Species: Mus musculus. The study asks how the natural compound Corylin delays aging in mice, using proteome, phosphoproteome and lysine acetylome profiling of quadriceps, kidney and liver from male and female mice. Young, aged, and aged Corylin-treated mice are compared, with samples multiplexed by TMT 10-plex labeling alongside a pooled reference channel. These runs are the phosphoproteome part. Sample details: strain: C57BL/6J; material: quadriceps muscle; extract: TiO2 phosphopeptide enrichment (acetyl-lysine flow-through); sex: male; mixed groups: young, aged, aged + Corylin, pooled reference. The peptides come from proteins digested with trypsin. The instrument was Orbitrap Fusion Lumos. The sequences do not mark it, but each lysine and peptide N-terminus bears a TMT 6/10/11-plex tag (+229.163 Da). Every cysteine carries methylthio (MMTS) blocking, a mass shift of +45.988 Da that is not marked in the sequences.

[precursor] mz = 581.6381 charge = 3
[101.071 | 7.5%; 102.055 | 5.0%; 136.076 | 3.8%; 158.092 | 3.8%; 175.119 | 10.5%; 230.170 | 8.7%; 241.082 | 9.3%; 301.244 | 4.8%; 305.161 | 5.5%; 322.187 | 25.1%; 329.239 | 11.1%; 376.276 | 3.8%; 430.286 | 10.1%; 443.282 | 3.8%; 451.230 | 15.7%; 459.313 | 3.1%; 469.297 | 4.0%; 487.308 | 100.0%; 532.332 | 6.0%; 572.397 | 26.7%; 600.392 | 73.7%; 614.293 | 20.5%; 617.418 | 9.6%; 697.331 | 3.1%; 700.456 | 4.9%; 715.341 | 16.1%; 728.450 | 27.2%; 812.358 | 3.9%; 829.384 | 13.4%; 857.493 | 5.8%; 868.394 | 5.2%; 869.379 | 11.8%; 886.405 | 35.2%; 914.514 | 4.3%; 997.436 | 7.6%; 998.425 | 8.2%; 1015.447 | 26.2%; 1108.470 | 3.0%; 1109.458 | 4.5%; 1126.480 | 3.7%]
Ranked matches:
1. VTGLQEGNTYEFR (confident, 99%)
Modified residues: only the fixed ones
Elemental formula: C74[13C]4H120N19[15N]O25
Calculated monoisotopic mass: 1741.8838 Da
Mass error: +5.0 ppm
Bond coverage: 12 of 12
Order not shown by the fragments: none
Fragment matches:
101.071  immonium Q
102.055  immonium E
136.076  immonium Y
158.092  y1-NH3
175.119  y1
230.170  intact tag
301.244  a1
305.161  y2-NH3
322.187  y2
329.239  b1
430.286  b2
451.230  y3
459.313  a3
469.297  b3-H2O
487.308  b3
572.397  a4
600.392  b4
614.293  y4
697.331  y5-H2O
700.456  a5
715.341  y5
728.450  b5
812.358  y6-NH3
829.384  y6
857.493  b6
868.394  y7-H2O
869.379  y7-NH3
886.405  y7
914.514  b7
997.436  y8-H2O
998.425  y8-NH3
1015.447  y8
1126.480  y9-NH3